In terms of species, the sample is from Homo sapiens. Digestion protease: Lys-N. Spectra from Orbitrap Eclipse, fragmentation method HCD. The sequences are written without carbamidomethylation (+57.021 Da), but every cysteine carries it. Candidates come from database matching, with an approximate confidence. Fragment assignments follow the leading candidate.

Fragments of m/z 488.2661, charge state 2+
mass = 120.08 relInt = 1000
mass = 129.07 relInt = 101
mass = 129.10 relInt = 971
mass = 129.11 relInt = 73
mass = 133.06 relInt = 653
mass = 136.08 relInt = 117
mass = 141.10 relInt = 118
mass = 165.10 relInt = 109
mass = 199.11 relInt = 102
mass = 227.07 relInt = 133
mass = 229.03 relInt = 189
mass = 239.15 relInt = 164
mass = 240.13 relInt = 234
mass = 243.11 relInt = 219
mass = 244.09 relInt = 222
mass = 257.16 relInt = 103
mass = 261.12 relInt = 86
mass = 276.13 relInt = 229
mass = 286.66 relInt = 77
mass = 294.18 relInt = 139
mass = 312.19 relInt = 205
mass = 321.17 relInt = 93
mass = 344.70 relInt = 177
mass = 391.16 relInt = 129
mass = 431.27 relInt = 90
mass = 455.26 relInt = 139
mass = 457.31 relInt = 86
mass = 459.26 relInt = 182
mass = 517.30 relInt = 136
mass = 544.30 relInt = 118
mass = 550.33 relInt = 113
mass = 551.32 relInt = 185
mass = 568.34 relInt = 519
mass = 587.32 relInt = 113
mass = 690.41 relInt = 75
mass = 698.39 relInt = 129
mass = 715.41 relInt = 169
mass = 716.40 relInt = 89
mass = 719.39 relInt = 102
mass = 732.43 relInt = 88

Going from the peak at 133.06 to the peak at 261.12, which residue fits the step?
The two peaks differ by 128.06; this matches glutamine (Q), residue mass 128.06.

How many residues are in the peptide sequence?
8 residues in total.

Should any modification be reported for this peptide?
No reportable modification.

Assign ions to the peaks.
- 133.06: y1 +N
- 261.12: y2 +Q
- 257.16: b2 +KQ
- 455.26: b4 +PT
- 568.34: b5 +I
- 715.41: b6 +F
- 243.11: y2-H2O
- 244.09: y2-NH3
- 391.16: y3-NH3
- 239.15: b2-H2O
- 240.13: b2-NH3
- 550.33: b5-H2O
- 551.32: b5-NH3
- 698.39: b6-NH3
- 199.11: internal PT
- 276.13: internal FQ
- 294.18: internal PTI-H2O
- 312.19: internal PTI
- 459.26: internal PTIF
- 120.08: immonium F

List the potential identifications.
KQPTIFQN (0.99)